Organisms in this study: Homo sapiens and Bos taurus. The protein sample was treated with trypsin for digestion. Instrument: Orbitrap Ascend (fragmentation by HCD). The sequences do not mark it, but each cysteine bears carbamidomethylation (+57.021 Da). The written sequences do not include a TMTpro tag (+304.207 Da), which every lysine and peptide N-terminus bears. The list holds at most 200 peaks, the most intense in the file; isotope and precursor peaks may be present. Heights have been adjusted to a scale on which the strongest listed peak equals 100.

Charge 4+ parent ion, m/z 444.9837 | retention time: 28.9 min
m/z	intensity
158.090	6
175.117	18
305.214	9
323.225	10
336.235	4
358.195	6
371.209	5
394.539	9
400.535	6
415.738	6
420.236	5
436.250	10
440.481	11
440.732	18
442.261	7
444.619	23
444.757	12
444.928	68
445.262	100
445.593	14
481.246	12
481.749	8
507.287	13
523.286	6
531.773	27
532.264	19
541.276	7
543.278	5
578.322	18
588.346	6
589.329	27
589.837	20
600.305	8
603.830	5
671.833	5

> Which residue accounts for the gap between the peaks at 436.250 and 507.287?
With a residue mass of 71.037, alanine (A) matches the gap of 71.037.

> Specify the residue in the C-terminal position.
Residue: arginine (R).

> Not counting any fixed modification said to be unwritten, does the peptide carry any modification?
No reportable modification.

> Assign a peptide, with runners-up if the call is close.
MAAHTMGNATVGRR (0.99)

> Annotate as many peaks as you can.
158.090 y1-NH3
175.117 y1
305.214 whole tag
358.195 b4++
371.209 y3-NH3
400.535 y11+++
436.250 b1
440.481 p-H2O++++
440.732 p-NH3++++
481.246 y9++
481.749 y9++ isotope
507.287 b2
531.773 y10++
578.322 b3
588.346 y5
600.305 y11++

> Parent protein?
Lamina-associated polypeptide 2, isoform alpha (TMPO, P42166, Homo sapiens), residues 638 to 651.

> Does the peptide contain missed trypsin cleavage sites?
Missed cleavages: 1; C-terminal to R13.

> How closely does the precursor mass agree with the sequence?
With a calculated m/z of 444.9875, the error comes to -8.5 ppm.

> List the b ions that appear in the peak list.
b1, b2, b3 and b4.